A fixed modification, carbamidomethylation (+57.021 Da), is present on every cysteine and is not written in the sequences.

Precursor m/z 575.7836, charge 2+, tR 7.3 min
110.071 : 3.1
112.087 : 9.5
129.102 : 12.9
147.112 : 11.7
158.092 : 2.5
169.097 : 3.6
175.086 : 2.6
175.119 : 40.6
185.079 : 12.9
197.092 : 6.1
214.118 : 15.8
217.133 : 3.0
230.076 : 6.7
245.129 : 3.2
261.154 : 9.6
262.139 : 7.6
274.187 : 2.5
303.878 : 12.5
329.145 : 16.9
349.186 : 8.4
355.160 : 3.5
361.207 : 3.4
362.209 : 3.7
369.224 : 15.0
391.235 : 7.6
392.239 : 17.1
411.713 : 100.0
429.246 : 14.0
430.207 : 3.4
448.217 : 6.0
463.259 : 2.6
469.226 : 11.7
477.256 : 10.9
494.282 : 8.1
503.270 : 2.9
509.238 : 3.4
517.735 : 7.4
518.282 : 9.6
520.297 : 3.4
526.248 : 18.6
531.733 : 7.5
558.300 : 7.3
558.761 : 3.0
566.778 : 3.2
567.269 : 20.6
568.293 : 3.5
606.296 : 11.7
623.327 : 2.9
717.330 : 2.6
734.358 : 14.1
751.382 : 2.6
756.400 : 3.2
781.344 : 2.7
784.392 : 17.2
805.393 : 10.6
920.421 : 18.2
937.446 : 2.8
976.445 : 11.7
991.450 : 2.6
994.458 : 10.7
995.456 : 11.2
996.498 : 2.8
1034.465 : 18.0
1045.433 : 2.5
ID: VNDAQEYRR - 99%
Modified residues: none
Calculated mass: 1149.5527 Da
Matched intensity: 58%
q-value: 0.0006
Source protein: Fetuin-B (FETUB, Q9UGM5)
Protein's organism: Homo sapiens
Measured neutral mass: 1149.553 Da
Interpreted peaks: 112.09: imm R-NH3 | 158.09: y1-NH3 | 175.12: y1 | 197.09: b2-NH3 | 214.12: b2 | 230.08: ND internal | 329.15: b3 | 411.71: y6 2+ | 469.23: y7 2+ | 477.26: y3-NH3 | 494.28: y3 | 517.74: y8-NH3 2+ | 526.25: y8 2+ | 566.78: parent-H2O 2+ | 567.27: parent-NH3 2+ | 606.30: y4-NH3 | 623.33: y4 | 734.36: y5-NH3 | 751.38: y5 | 805.39: y6-NH3 | 920.42: y7-NH3 | 937.45: y7 | 976.45: b8 | 1034.47: y8-NH3

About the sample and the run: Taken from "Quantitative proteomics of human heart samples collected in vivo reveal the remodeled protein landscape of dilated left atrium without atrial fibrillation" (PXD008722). Derived from Homo sapiens. The protease used was trypsin. These are HCD spectra acquired on Q Exactive.